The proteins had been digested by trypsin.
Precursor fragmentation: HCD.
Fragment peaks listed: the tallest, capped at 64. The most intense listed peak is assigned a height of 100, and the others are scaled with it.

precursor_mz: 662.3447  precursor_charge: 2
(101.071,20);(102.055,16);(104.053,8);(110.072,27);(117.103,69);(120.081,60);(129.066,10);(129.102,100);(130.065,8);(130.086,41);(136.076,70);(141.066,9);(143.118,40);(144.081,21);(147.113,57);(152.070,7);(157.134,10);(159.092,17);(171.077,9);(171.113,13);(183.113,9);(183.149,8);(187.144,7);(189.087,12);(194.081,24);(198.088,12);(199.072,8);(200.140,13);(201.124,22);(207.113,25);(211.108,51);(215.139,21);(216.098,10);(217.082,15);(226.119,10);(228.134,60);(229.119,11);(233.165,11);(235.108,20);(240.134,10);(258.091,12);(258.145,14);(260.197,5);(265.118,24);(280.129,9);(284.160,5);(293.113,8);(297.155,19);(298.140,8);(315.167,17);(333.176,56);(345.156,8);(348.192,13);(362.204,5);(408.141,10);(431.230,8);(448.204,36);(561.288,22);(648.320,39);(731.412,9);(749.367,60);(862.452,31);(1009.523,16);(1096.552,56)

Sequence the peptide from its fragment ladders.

The precursor m/z of 662.3447 at charge 2+ translates to a neutral mass of 1322.675 Da.

y series, read from the C-terminus, beginning at water plus a proton (19.018):
y1 147.113: +128.095 = K
y? 333.176: +186.063 = a gap that may be W, or A + D, or E + G (this step gives no order)
y? 448.204: +115.028 = D
y? 561.288: +113.084 = L/I
y? 648.320: +87.032 = S
y? 749.367: +101.047 = T
y? 862.452: +113.085 = L/I
y? 1009.523: +147.071 = F
y? 1096.552: +87.029 = S
Intact peptide (MH+) less the final y ion: 227.13 = a gap that may be A + R, or L/I + N, or Q + V (this step gives no order)

Reading from the N-terminal end, the b series starts at a proton (1.007):
b2 228.134: +227.127 = a gap that may be A + R, or L/I + N, or Q + V (this step gives no order)
b3 315.167: +87.033 = S

These steps get as far as {227.127}SFLTSLD{186.063}K, leaving the gaps open. I and L are not distinguished.

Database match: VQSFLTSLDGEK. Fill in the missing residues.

- VQ: calculated 227.127, observed 227.127
- GE: calculated 186.064, observed 186.063
Whole peptide: calculated 1322.672 Da, measured 1322.675.

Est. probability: 0.99
Fragment ions:
ion	m/z
Imm-Q	101.071
Imm-E	102.055
Imm-F	120.081
y1-H2O	129.102
y1-NH3	130.086
y1	147.113
int(TS-H2O)	171.077
int(SL-H2O)	183.113
int(LT-CO)	187.144
int(TS)	189.087
int(QS-H2O)	198.088
a2	200.140
int(SL)	201.124
int(SF-CO)	207.113
b2-NH3	211.108
int(LT)	215.139
int(QS)	216.098
b2	228.134
int(LD)	229.119
int(SF)	235.108
y2-H2O	258.145
b3-H2O	297.155
b3-NH3	298.140
b3	315.167
y3	333.176
int(SFL)	348.192
y4	448.204
y5	561.288
y6	648.320
y7	749.367
y8	862.452
y9	1009.523
y10	1096.552